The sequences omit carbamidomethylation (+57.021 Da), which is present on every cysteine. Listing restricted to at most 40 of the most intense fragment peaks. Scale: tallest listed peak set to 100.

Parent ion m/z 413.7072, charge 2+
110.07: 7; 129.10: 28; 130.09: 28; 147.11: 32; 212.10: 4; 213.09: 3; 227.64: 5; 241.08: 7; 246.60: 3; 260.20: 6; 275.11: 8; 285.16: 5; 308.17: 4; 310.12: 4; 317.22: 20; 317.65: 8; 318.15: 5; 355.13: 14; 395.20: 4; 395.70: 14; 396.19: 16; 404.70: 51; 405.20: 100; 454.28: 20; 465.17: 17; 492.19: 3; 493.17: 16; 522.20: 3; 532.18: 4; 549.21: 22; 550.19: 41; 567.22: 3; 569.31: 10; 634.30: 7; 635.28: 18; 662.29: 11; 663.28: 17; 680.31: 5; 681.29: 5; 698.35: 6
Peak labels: y1 (147.11), y2 (260.20), y3 (317.22), y4 (454.28), y4^2 (227.64), y5 (569.31), y5^2 (285.16), y6 (698.35), b5 (567.22), y1-H2O (129.10), y1-NH3 (130.09), b2-NH3 (241.08), b3-H2O (355.13), b4-H2O (492.19), b4-NH3 (493.17), b4-H2O^2 (246.60), b5-H2O (549.21), b5-NH3 (550.19), b5-H2O^2 (275.11), b6-H2O (662.29), b6-NH3 (663.28), parent-H2O^2 (404.70), parent-NH3^2 (405.20), internal HGI (308.17), internal DHG (310.12), immonium H (110.07)
Call: QEDHGIK - 99%
Mods: none
Error: +2.1 ppm
Explained intensity: 81%
Backbone bonds with an ion: 6 of 6
Precursor neutral mass: 825.400 Da

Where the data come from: The sample analysed here came from Homo sapiens. The protease here was trypsin. Fragmentation type: HCD.